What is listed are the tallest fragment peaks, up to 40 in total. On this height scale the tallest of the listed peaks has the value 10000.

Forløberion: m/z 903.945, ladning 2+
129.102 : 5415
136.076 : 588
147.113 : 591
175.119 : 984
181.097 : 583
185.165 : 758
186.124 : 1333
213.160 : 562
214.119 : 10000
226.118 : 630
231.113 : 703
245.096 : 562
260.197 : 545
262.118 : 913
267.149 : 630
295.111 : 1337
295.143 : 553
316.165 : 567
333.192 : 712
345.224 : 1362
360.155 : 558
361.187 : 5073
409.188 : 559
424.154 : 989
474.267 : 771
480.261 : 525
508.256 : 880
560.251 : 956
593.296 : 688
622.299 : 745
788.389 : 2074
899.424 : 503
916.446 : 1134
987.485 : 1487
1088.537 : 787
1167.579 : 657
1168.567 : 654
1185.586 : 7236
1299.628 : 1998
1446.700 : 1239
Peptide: [Carbamidomethyl]-VGFFNPTAQGQEEGLR (likely, 75%)
Labelled peaks: 129.102 [a1+], 175.119 [y1+], 186.124 [a2+], 214.119 [b2+], 262.118 [int(FN)], 267.149 [int(FF-CO)], 295.143 [int(FF)], 333.192 [a3+], 345.224 [y3+], 361.187 [b3+], 409.188 [int(FFN)], 474.267 [y4+], 480.261 [a4+], 508.256 [b4+], 593.296 [y11++], 622.299 [b5+], 788.389 [y7+], 899.424 [y8-NH3+], 916.446 [y8+], 987.485 [y9+], 1088.537 [y10+], 1167.579 [y11-H2O+], 1168.567 [y11-NH3+], 1185.586 [y11+], 1299.628 [y12+], 1446.700 [y13+]

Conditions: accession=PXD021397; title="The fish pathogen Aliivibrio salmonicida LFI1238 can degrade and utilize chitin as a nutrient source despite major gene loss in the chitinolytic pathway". The specimen is from Aliivibrio salmonicida LFI1238. The sample: strain: LFI1238; medium: minimal medium with 1% beta-chitin as sole carbon source; time: mid-exponential phase. Peptides were produced with trypsin as the protease. Note that the data were acquired on Q Exactive with HCD fragmentation.